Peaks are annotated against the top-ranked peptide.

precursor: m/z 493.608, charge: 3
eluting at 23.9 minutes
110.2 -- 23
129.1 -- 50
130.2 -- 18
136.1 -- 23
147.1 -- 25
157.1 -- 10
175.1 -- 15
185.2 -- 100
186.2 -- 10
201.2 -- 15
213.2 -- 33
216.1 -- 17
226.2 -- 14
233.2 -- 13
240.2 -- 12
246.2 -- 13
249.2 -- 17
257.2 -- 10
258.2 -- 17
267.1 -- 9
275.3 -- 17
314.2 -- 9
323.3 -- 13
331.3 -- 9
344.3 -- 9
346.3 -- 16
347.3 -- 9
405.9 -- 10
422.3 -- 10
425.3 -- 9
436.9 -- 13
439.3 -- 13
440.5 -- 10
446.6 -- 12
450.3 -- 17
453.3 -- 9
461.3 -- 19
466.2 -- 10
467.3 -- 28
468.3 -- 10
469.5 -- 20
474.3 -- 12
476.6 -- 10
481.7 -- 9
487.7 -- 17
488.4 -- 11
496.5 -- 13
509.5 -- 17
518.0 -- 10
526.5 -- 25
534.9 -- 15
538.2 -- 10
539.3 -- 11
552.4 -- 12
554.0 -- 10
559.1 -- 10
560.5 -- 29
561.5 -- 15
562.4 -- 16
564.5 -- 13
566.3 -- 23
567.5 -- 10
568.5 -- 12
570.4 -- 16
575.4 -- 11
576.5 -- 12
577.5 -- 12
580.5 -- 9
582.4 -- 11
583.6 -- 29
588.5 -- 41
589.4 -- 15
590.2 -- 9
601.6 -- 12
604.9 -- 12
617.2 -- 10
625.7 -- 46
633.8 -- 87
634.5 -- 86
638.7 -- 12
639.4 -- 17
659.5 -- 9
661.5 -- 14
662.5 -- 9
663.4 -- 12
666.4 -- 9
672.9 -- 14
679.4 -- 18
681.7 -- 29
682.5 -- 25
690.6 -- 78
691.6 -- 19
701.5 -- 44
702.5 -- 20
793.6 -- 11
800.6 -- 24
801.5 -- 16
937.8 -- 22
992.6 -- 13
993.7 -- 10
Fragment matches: {"y(1)": 147.1, "y(2)": 275.3, "y(3)": 346.3, "y(4)": 474.3, "y(5)": 588.5, "y(6)": 701.5, "y(7)": 800.6, "y(8) 2+": 469.5, "y(9) 2+": 526.5, "y(10) 2+": 583.6, "y(11) 2+": 633.8, "y(12) 2+": 690.6, "b(2)": 213.2, "b(3)": 314.2, "b(6)": 679.4, "b(8) 2+": 446.6, "y(1)-H2O": 129.1, "a(2)": 185.2, "imm H": 110.2, "y(5) M+1": 589.4, "y(6) M+1": 702.5, "y(7) M+1": 801.5}
Putative peptide: VLTNNHVINQAQK - 0.99
PTMs: none | Formula: C63H107N21O20 | Theoretical neutral mass: 1477.8001 Da | Share of listed intensity explained: 38% | Cleavages seen: 12 of 12 | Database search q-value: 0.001 | Termini: one end was not made by the enzyme

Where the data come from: The protein sample was treated with trypsin for digestion. Spectra were acquired by HCD fragmentation; the instrument was Orbitrap Fusion. MS2 resolution: low (0.5 m/z tolerance).